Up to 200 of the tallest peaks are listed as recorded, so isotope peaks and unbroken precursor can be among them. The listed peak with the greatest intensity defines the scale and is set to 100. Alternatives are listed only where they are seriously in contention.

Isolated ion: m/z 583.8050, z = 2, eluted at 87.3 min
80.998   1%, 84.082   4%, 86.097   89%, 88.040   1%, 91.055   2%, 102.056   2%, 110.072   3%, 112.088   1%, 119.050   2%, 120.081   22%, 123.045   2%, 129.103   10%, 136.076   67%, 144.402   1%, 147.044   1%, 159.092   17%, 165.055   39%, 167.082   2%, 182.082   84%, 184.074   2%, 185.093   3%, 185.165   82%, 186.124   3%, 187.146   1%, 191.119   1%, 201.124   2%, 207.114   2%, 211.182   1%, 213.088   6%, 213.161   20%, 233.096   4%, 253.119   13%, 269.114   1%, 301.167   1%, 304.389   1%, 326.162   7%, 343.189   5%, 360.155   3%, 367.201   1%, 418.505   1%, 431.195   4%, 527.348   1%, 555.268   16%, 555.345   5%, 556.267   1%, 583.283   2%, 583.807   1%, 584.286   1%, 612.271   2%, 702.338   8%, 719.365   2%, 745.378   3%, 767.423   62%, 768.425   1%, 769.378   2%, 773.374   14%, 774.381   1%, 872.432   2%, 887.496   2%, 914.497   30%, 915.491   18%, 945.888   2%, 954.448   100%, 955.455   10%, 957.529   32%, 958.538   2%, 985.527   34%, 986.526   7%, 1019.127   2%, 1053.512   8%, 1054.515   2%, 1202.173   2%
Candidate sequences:
* LVWRPDFAY	0.99
Modified residues: none; Mass error: +2.9 ppm; Explained intensity: 82%; Backbone bonds with an ion: 6 of 8; Protein match: Glutathione-specific gamma-glutamylcyclotransferase 1 (CHAC1, Q9BUX1); Residues: 41-49; Observed mass: 1165.595 Da; Order not fixed by the main ion series: W3-R4, P5-D6
Labelled peaks: imm L/I = 86.097, imm D = 88.040, imm R-NH3 = 112.088, imm F = 120.081, imm Y = 136.076, imm W = 159.092, y1 = 182.082, PD-CO internal = 185.093, a2 = 185.165, PD internal = 213.088, b2 = 213.161, y2 = 253.119, WR internal = 343.189, PDF internal = 360.155, PDFA internal = 431.195, a4 = 527.348, WRPD internal = 555.268, b4 = 555.345, WRPD internal isotope = 556.267, prec++ = 583.807, y5 = 612.271, b6 = 767.423, b6 isotope = 768.425, b7 = 914.497, y7 = 954.448, y7 isotope = 955.455, a8 = 957.529, a8 isotope = 958.538, b8 = 985.527, b8 isotope = 986.526, y8 = 1053.512, y8 isotope = 1054.515

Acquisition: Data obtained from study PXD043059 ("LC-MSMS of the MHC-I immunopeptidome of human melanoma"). Sample organism: Homo sapiens. Recorded for this sample: extract: MHC class I immunoprecipitated peptides. No digest: the peptides were measured without adding a protease. Acquired on orbitrap.